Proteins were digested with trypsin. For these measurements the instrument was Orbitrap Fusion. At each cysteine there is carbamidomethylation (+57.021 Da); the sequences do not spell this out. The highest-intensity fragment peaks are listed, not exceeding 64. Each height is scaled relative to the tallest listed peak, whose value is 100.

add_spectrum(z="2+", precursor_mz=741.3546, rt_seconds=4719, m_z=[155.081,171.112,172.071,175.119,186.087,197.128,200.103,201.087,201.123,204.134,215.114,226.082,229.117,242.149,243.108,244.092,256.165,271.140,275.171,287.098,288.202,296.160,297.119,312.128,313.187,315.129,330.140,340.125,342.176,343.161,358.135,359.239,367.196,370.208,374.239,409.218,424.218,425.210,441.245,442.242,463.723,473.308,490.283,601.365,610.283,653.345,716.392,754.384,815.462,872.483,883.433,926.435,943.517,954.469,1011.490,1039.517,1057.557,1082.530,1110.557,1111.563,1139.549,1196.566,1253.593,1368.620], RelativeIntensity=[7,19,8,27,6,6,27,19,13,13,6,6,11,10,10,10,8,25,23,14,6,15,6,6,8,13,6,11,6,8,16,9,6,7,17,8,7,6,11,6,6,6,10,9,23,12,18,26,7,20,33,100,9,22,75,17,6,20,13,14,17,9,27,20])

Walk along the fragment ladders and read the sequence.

Precursor (2+) at m/z 741.3546: neutral mass 1480.695 Da.

y-ion ladder, read starting at the C-terminus, from H2O plus a proton (19.018):
y1 175.119: +156.101 = R
y2 288.202: +113.083 = L/I
y3 359.239: +71.037 = A
y4 490.283: +131.044 = M
y5 653.345: +163.062 = Y
y6 754.384: +101.039 = T
y7 883.433: +129.049 = E
y8 954.469: +71.036 = A
y9 1011.490: +57.021 = G
y10 1082.530: +71.040 = A
y11 1139.549: +57.019 = G
y12 1196.566: +57.017 = G
y13 1253.593: +57.027 = G
y14 1368.620: +115.027 = D
Remaining mass between the last y ion and MH+: 113.08 = L/I

The b ladder begins at 1.007 (a proton) and is read from the N-terminus:
b2 229.117: +228.110 = perhaps D + L/I, or E + V, or M + P (order unknown)
b(n) 343.161: +114.044 = perhaps N, or G + G

IDGGGAGAETYMALR matches; calculated mass 1480.698 Da. The steps do not tell L from I, so the letters chosen there are not shown by the ladders.

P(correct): 99%
Ions assigned: GGG internal 172.071; y1 175.119; GGA internal 186.087; AGA internal 200.103; a2 201.123; b2 229.117; GGGA internal 243.108; DGGG internal 287.098; y2 288.202; b4 343.161; y3 359.239; y4 490.283; y5 653.345; y6 754.384; y7 883.433; y8 954.469; y9 1011.490; y10 1082.530; y11 1139.549; y12 1196.566; y13 1253.593; y14 1368.620